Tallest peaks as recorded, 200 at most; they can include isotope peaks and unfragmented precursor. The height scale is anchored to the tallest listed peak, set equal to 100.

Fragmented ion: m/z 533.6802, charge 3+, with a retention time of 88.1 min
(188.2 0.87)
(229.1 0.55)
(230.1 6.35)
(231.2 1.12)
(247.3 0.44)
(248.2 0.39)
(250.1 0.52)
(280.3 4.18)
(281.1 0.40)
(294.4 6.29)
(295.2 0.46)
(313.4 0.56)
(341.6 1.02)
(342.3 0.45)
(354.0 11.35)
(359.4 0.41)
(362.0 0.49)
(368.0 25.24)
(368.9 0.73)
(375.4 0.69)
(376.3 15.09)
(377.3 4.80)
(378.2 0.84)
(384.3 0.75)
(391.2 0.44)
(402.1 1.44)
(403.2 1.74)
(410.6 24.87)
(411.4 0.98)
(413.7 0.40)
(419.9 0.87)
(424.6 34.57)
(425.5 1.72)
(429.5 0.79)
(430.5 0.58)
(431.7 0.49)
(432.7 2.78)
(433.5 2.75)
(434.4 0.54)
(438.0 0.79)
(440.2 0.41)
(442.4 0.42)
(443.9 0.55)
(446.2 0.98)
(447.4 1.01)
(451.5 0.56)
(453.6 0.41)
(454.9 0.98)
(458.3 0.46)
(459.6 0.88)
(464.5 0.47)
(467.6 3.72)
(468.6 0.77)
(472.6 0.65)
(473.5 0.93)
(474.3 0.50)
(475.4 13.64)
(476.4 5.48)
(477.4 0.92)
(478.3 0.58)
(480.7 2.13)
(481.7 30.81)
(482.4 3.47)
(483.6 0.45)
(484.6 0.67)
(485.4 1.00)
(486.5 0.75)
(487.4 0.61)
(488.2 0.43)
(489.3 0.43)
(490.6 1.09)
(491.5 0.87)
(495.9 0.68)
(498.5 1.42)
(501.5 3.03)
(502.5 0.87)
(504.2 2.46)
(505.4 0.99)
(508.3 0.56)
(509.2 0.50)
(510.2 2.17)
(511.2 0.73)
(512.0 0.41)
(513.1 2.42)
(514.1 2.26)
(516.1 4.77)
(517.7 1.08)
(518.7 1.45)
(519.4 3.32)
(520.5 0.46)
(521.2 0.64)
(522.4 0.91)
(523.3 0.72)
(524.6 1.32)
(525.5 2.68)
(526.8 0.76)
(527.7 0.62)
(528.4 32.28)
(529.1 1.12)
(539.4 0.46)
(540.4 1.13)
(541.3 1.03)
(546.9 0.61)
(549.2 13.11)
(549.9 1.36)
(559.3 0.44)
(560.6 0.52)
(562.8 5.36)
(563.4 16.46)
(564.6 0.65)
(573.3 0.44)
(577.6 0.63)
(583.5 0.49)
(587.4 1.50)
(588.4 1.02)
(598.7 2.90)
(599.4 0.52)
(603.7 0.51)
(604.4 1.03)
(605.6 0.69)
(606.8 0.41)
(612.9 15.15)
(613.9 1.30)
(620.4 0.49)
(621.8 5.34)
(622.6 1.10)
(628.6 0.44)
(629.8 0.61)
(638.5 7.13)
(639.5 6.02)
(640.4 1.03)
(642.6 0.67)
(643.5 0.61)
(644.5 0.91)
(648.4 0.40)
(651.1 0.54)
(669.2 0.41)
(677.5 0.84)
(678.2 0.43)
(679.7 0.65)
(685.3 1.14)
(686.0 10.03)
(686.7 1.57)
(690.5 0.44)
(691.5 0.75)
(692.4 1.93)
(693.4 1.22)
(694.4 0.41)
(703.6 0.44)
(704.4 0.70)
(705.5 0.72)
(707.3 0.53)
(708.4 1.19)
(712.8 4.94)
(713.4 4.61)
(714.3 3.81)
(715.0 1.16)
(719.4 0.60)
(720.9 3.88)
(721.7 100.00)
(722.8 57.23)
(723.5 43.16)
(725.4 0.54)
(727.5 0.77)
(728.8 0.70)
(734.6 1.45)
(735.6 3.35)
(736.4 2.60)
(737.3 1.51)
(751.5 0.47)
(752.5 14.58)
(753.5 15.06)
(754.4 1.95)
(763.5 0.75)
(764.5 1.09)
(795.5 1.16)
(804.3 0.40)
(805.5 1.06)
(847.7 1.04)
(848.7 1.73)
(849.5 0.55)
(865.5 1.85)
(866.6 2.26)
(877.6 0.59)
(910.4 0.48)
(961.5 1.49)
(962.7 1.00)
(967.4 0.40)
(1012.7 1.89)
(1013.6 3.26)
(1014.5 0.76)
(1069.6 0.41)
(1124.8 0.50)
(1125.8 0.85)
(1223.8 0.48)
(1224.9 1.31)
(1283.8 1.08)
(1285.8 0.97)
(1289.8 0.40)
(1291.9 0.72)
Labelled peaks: {"294.4": "b1++", "368.0": "b2++", "376.3": "y1+", "377.3": "y1+ M+1", "424.6": "b3++", "475.4": "y2+", "476.4": "y2+ M+1", "481.7": "b4++", "562.8": "b5++", "612.9": "b6++", "638.5": "y3+", "735.6": "y4-NH3+", "752.5": "y4+"}
Hits: {"[+229.1629]-K[+229.1629]FINYVK[+229.1629]": 0.99}
Mods: a TMT 6/10/11-plex tag on the N-terminus, a TMT 6/10/11-plex tag on K1 and a TMT 6/10/11-plex tag on K7
Mass error: +1.5 ppm
Intensity explained: 25%
Cleavages seen: 6 of 6
Species: Homo sapiens
Precursor neutral mass: 1598.019 Da
Termini: one end was not made by the enzyme

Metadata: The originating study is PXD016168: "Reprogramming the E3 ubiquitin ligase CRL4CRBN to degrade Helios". The origin of the sample is Homo sapiens. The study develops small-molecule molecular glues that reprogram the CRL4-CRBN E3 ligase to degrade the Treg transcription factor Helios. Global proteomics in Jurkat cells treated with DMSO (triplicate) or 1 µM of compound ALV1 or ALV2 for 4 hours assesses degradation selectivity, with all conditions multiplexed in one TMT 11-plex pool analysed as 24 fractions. Recorded for this sample: run type: fraction series; strain: Jurkat; material: cells; health: T-cell acute lymphoblastic leukemia cell line; time: 4 hours; tmt channels: vehicle (DMSO) x3, ALV1 1 µM, ALV2 1 µM; fraction: 8. Proteins were digested with trypsin. The spectra come from Orbitrap Fusion Lumos, and fragmentation was by CID. The fragment scans are low resolution (about ±0.5 m/z).